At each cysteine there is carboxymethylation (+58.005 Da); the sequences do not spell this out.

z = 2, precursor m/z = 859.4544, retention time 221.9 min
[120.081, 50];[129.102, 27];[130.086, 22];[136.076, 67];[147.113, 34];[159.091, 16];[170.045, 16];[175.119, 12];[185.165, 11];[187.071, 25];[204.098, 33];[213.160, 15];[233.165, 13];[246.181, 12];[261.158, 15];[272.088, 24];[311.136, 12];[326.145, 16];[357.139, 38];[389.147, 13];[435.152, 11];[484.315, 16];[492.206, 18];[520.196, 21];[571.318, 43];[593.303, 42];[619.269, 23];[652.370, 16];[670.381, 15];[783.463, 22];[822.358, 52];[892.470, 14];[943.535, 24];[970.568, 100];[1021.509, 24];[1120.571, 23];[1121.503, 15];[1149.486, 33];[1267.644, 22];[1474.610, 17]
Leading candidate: VLLSAIEGIPGSDYVNA (good)
Molecular formula: C77H124N18O26
Theoretical neutral mass: 1716.8934 Da
Cleavages seen: 6 of 16
Neutral mass: 1716.894 Da
Residues whose order the peaks leave open: V1-L2, L3-A5, E7-G8, P10-V15, N16-A17
Peak annotations:
136.08: Y immonium
185.17: a(2)
187.07: y(2)-NH3
204.10: y(2)
213.16: b(2)
357.14: int. PGSD
484.32: b(5)
492.21: int. DYVN
619.27: int. PGSDYV
783.46: b(8)
822.36: y(8)
1121.50: y(11)

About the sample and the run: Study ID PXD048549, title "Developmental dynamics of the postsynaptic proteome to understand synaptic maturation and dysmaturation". Species in the dataset: Callithrix jacchus and Mus musculus. Sample conditions: health: normal; time: adult; extract: postsynaptic density fraction. Peptides were produced with trypsin as the protease. Acquired on Q Exactive HF-X with HCD.